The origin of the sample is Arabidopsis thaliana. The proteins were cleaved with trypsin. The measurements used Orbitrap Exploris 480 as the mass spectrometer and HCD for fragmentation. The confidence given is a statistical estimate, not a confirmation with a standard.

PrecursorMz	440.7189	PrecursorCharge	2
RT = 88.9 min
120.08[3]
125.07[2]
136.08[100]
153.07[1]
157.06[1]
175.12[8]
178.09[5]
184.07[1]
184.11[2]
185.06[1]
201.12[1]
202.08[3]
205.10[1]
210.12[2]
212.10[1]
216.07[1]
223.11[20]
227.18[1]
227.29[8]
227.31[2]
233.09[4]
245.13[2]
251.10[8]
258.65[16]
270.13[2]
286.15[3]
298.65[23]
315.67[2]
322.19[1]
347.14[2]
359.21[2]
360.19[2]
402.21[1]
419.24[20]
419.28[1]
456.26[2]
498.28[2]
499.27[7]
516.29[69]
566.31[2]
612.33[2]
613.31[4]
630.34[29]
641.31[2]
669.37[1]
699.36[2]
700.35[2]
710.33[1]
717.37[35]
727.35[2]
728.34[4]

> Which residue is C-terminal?
Arginine (R)

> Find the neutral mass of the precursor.
Using (m/z − 1.00728) × 2, the mass is 879.423 Da.

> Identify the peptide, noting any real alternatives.
YSNPPFR (confident, 99%)

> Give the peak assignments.
ion	m/z
y1+	175.12
y2+	322.19
y3+	419.24
y4+	516.29
y4++	258.65
y5+	630.34
y5++	315.67
y6+	717.37
b2+	251.10
y3-NH3+	402.21
y4-H2O+	498.28
y4-NH3+	499.27
y5-NH3+	613.31
y6-H2O+	699.36
b2-H2O+	233.09
b3-H2O+	347.14
a2+	223.11
SN-H2O internal	184.07
NP-CO internal	184.11
SN internal	202.08
NP internal	212.10
PF internal	245.13
immonium F	120.08
immonium Y	136.08

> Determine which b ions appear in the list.
b2.

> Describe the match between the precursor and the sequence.
Calculation gives m/z 440.7192, hence an error of -0.7 ppm.

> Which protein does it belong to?
Methylcrotonoyl-CoA carboxylase subunit alpha, mitochondrial (MCCA, Q42523), residues 535 to 541; number of other genes with the same peptide: 2.